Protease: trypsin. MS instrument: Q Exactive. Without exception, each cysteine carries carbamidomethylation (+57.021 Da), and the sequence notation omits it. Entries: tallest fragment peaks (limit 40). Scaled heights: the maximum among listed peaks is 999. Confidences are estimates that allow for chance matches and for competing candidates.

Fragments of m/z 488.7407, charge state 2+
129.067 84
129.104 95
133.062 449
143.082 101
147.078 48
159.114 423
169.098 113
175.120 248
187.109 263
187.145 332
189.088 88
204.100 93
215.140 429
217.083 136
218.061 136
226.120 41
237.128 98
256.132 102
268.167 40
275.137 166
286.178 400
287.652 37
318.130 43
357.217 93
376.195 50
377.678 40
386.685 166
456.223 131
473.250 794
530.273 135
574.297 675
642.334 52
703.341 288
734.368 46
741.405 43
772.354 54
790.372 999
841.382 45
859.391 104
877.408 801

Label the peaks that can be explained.
175.120 [y1]; 376.195 [y3]; 473.250 [y4]; 237.128 [y4²⁺]; 574.297 [y5]; 287.652 [y5²⁺]; 703.341 [y6]; 790.372 [y7]; 877.408 [y8]; 187.109 [b2]; 456.223 [y4-NH3]; 386.685 [y7-H2O²⁺]; 859.391 [y8-H2O]; 169.098 [b2-H2O]; 256.132 [b3-H2O]; 159.114 [a2]; 189.088 [internal SE-CO]; 217.083 [internal SE]; 318.130 [internal SET]

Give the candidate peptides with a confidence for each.
1) VSSETPNSR (very strong, 99%)

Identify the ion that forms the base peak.
m/z 790.372 is y7: the last 7 residues (SETPNSR), charge 1+.

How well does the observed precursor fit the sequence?
The deviation from the calculated m/z of 488.7383 is +4.8 ppm.